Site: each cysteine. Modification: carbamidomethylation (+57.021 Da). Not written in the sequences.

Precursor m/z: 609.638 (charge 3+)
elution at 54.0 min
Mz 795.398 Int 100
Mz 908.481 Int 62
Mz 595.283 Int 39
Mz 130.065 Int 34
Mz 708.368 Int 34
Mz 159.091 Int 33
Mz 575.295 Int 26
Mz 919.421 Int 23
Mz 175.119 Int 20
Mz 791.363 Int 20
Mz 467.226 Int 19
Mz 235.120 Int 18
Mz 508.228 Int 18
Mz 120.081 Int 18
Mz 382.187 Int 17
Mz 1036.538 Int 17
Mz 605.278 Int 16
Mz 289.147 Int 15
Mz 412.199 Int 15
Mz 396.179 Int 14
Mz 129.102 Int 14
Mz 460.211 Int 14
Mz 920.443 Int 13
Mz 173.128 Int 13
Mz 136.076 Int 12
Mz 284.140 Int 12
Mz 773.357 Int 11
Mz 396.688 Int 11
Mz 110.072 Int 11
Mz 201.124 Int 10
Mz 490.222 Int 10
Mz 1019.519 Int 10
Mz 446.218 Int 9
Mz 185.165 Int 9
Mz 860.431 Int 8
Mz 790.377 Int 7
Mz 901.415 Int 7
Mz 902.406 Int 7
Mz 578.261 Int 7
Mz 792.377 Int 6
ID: PHSWPWQISLQYER
Confidence: 99%
PTMs: none | Explained intensity: 75%
Assigned peaks: y6 at 795.398 | y7 at 908.481 | y4 at 595.283 | y5 at 708.368 | immonium W at 159.091 | b7 at 919.421 | y1 at 175.119 | b6 at 791.363 | y3 at 467.226 | b2 at 235.120 | b4 at 508.228 | y8 at 1036.538 | b5 at 605.278 | int(PWQ) at 412.199 | b6^2 at 396.179 | b7^2 at 460.211 | int(IS-28) at 173.128 | immonium Y at 136.076 | int(WP) at 284.140 | b6-18 at 773.357 | immonium H at 110.072 | int(IS) at 201.124 | b4-18 at 490.222 | y8-17 at 1019.519 | b7-18 at 901.415 | b7-17 at 902.406 | y4-17 at 578.261

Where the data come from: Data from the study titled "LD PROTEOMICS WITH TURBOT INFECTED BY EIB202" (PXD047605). The sample is from Scophthalmus maximus. Sample conditions: material: liver lipid droplets; time: 48 hours post-injection; treatment: PBS injection (control). The proteins were cleaved with trypsin. How were the spectra acquired? On Q Exactive HF, using HCD.